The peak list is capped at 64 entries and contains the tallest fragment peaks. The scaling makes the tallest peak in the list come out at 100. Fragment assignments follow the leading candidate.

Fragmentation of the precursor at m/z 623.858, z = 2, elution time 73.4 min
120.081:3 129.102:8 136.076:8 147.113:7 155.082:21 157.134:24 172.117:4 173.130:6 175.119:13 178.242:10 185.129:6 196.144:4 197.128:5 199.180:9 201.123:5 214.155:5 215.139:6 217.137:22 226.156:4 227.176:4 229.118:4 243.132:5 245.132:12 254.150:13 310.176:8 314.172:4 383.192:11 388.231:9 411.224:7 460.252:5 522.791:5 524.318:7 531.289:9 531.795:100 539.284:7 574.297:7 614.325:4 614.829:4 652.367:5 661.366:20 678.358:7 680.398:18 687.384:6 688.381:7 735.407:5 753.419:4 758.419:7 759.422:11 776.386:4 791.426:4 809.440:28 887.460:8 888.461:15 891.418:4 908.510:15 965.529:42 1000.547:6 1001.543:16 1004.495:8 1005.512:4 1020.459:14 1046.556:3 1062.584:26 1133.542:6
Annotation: y1-H2O = 129.10, imm(Y) = 136.08, y1 = 147.11, int PG = 155.08, a2 = 157.13, b2 = 185.13, int LT-H2O = 197.13, int VE-CO = 201.12, int LT = 215.14, int VE = 229.12, int PGV = 254.15, y2 = 310.18, int PGVE = 383.19, y3 = 411.22, y10-H2O++ = 522.79, y10++ = 531.80, int PGVEGV = 539.28, y6 = 680.40, y7-H2O = 791.43, y7 = 809.44, y8 = 908.51, y9 = 965.53, y10 = 1062.58
Leading candidate: ALPGVEGVLTYK [0.99]
Modifications: none | Molecular formula: C58H95N13O17 | Explained intensity: 55% | Backbone bonds with an ion: 8 of 11 | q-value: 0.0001 | Stretches of unproven order: A1-L2, G7-L9

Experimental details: The sample derives from Moorella thermoacetica ATCC 39073. Recorded for this sample: strain: ATCC 39073. Enzyme used for proteolysis: trypsin. MS instrument: Orbitrap Fusion Lumos | fragmentation: HCD.